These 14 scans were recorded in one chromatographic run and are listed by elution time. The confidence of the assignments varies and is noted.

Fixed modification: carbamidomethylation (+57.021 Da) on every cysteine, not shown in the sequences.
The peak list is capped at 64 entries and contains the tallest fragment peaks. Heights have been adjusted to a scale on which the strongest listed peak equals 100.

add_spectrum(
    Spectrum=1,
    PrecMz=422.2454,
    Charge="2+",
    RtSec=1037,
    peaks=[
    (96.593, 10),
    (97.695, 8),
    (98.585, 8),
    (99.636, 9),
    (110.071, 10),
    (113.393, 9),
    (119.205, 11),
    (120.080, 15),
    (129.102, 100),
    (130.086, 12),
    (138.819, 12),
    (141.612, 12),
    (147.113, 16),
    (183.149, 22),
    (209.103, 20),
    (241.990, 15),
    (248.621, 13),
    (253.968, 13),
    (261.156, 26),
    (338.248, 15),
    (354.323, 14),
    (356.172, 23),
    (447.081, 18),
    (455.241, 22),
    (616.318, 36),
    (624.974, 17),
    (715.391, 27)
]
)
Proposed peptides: unidentified

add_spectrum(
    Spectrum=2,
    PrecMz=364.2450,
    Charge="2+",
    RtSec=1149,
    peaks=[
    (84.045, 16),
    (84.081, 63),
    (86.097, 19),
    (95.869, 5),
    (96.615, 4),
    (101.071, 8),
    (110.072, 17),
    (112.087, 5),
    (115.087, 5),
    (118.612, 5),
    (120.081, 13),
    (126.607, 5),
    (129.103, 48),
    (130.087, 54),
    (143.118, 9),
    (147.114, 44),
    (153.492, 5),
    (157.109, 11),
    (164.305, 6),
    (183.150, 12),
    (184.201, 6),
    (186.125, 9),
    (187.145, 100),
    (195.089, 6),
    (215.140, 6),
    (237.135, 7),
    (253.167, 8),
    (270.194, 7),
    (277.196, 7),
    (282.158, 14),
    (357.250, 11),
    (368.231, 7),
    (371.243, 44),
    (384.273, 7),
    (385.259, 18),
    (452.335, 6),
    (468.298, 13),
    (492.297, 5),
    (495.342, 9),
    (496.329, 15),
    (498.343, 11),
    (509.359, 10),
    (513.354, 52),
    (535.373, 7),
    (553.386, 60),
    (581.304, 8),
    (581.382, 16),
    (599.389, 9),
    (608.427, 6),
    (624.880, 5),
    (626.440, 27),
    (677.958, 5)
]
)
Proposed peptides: none found

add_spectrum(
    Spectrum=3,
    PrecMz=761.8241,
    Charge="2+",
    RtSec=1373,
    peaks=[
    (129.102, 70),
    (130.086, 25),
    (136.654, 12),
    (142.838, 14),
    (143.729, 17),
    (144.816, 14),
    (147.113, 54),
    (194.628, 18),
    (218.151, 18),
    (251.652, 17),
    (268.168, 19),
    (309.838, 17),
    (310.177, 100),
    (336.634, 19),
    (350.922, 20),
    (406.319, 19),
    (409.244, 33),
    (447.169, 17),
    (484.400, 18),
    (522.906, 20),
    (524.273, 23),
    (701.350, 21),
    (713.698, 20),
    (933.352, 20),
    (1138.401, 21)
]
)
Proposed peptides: unassigned

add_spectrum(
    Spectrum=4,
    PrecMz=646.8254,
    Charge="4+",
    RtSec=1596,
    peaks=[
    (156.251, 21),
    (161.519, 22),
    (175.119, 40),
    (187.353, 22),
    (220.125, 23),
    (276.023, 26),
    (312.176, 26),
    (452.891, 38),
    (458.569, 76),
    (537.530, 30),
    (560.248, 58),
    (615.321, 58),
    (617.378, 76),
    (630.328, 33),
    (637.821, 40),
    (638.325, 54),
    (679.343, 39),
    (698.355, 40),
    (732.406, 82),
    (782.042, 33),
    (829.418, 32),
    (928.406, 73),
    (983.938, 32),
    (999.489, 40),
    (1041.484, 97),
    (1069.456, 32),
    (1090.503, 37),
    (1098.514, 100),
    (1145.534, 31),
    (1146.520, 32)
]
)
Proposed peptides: {"KIGATINHETGHNLGLDDEYKMK": "90%"}
Calculated monoisotopic mass: 2583.2751 Da
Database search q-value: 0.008
Matched peaks: 1098.514 (y9+), 1041.484 (y8+), 458.569 (b13+++), 928.406 (y7+), 999.489 (b19-H2O++), 698.355 (y5+), 630.328 (b12++)

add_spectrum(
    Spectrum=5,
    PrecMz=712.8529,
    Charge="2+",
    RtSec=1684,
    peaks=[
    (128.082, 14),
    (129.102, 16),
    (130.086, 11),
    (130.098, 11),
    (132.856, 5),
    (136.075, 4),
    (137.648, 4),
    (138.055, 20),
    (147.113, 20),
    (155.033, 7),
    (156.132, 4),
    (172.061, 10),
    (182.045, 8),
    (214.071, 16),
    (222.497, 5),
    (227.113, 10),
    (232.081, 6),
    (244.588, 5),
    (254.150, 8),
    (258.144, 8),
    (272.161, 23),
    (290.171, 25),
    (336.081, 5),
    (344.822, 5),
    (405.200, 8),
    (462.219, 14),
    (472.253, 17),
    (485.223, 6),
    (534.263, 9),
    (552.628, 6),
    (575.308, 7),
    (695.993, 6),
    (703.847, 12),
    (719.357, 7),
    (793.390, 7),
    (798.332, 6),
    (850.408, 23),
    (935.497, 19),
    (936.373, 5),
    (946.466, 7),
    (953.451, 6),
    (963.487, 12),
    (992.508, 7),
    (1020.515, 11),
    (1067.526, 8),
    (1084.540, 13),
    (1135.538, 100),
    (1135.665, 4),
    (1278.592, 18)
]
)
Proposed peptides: no peptide assigned

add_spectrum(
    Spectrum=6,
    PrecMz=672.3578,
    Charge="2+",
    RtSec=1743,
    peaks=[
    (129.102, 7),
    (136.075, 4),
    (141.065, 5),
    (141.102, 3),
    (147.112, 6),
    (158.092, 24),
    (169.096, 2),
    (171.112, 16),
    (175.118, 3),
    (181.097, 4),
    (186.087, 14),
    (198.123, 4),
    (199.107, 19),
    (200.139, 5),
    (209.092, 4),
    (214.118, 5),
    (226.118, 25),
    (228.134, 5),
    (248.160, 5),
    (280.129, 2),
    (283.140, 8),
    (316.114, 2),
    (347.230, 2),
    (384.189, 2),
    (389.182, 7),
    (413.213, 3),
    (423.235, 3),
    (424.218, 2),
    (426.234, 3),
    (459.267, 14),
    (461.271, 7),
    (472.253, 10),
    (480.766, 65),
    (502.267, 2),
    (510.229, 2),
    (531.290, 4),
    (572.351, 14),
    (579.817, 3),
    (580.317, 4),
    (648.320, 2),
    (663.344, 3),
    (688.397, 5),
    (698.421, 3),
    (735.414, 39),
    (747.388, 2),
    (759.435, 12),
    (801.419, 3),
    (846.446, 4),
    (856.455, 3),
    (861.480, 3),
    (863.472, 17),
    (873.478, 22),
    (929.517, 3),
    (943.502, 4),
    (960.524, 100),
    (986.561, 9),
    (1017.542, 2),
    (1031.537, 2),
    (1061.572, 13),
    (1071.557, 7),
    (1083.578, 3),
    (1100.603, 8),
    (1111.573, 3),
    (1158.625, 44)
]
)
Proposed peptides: not identified
Some peaks fit a peptide that may have been co-isolated: GSVNLNANLNVTK, 2+, precursor 672.37. Ions: 147.112 (y1+), 248.160 (y2+), 347.230 (y3+), 461.271 (y4+), 688.397 (y6+), 759.435 (y7+), 873.478 (y8+), 986.561 (y9+), 1100.603 (y10+)

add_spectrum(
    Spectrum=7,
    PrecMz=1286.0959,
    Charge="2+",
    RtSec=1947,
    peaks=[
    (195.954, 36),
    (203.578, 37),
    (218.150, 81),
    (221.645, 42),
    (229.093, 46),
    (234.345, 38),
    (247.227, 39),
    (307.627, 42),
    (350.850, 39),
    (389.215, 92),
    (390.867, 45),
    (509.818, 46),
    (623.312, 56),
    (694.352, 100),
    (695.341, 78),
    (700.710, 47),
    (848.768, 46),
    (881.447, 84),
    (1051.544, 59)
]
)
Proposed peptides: unknown

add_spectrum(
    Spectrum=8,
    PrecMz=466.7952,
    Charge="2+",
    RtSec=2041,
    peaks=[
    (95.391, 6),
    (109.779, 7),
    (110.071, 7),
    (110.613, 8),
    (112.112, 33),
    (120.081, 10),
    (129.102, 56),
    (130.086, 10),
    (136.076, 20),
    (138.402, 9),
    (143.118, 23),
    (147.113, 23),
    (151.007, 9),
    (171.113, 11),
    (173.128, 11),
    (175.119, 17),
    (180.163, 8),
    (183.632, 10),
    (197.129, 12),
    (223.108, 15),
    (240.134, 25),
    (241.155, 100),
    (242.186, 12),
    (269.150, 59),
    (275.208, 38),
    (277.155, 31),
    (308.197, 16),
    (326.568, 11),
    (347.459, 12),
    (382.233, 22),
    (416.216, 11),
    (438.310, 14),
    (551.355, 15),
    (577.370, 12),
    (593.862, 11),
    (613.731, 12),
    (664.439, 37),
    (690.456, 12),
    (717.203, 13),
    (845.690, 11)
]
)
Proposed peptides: unidentified

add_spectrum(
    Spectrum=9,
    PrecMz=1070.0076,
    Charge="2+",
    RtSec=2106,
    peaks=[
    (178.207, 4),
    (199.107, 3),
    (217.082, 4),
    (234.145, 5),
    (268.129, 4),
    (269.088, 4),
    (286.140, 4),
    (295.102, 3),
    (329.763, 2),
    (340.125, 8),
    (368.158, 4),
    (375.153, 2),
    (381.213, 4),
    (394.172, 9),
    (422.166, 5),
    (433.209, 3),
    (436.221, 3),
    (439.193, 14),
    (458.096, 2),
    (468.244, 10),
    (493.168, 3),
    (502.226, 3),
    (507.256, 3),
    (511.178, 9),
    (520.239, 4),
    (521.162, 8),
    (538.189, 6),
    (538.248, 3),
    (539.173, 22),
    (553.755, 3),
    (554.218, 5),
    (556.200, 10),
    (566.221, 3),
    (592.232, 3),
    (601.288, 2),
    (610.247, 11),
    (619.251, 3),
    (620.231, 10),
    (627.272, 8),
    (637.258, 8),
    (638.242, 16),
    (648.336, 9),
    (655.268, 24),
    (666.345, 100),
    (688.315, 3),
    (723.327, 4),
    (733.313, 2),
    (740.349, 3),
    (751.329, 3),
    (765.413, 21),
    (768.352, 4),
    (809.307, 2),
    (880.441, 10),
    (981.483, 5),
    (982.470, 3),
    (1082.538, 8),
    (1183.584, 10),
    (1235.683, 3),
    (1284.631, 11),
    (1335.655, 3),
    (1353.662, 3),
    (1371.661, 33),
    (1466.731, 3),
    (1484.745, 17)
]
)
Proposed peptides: no peptide assigned

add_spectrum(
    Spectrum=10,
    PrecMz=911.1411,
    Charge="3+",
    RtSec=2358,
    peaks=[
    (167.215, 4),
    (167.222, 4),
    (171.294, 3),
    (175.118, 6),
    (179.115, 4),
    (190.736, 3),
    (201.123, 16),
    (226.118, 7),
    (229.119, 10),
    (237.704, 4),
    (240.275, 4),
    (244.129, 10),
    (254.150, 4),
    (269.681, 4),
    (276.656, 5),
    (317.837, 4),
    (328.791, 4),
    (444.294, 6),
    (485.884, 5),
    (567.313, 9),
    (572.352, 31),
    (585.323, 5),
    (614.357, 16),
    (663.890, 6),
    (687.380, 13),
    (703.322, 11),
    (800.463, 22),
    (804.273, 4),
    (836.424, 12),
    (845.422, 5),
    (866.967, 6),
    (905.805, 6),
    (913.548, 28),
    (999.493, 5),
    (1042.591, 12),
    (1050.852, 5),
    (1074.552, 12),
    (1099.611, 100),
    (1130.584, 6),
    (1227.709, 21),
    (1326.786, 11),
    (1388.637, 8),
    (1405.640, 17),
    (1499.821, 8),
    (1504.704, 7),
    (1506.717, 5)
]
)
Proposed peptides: none found

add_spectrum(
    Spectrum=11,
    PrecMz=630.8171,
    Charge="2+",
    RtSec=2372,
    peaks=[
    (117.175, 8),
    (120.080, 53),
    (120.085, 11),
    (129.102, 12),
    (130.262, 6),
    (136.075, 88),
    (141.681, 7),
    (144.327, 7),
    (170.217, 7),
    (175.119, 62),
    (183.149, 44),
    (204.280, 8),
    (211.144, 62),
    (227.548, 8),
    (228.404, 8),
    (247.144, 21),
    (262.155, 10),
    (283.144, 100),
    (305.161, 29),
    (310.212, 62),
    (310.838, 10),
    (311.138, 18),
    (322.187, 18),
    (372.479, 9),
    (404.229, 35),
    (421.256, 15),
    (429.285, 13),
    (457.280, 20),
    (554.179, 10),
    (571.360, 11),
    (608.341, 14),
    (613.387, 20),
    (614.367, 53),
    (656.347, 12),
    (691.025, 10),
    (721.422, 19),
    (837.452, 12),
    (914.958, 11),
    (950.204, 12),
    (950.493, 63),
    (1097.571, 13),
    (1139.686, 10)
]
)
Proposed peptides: {"YFNDINSFLK": "75%", "something else": "25%"}
Matched peaks: 283.144 (a2+), 136.075 (imm Y), 950.493 (y8+), 120.080 (imm F), 721.422 (y6+), 311.138 (b2+), 608.341 (y5+), 1097.571 (y9+), 129.102 (y1-H2O+)

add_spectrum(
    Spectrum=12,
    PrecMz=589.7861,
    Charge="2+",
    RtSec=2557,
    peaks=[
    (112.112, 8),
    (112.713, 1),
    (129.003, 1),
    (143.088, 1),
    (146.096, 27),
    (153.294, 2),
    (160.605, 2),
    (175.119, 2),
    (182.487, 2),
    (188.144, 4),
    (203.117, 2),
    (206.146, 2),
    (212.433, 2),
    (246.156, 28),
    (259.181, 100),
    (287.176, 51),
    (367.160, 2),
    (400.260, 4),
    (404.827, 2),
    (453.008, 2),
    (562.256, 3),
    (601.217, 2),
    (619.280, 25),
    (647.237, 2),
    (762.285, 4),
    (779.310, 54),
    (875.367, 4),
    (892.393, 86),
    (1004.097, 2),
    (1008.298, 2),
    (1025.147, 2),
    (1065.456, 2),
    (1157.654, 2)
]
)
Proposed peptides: unknown

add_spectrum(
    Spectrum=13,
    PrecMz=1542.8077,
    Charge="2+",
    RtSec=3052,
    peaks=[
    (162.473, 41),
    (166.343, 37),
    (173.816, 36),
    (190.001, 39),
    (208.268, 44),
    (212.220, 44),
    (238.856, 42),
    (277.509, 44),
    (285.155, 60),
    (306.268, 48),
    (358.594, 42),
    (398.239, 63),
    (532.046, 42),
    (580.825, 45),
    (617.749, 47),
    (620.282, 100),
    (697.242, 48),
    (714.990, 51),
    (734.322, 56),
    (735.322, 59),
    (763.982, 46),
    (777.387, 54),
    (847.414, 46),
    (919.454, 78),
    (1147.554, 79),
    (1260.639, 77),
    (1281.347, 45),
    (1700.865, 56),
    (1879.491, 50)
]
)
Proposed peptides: {"LLNGIVTSMQVVNDNLLLTQALNANQCK": "60%", "something else": "40%"}
Matched peaks: 620.282 (y5+), 1147.554 (y10+), 1260.639 (y11+), 398.239 (b4+), 285.155 (LNG internal), 734.322 (y6+), 847.414 (y7+)

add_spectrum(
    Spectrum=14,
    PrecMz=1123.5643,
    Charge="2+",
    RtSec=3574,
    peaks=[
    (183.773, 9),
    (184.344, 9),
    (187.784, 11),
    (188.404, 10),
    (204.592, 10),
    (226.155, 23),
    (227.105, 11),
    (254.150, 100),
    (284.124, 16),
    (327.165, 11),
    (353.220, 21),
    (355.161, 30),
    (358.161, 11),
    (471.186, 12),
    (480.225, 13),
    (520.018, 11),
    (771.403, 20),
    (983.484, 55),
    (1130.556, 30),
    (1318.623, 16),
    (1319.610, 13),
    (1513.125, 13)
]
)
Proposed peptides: no confident match

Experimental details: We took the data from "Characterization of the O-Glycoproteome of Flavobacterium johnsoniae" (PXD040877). The biological material was derived from Flavobacterium johnsoniae UW101. Sample details: strain: UW101; extract: SDS-PAGE gel bands, trypsin digest. Digestion protease: trypsin. Tandem mass spectra were obtained on Orbitrap Fusion Lumos.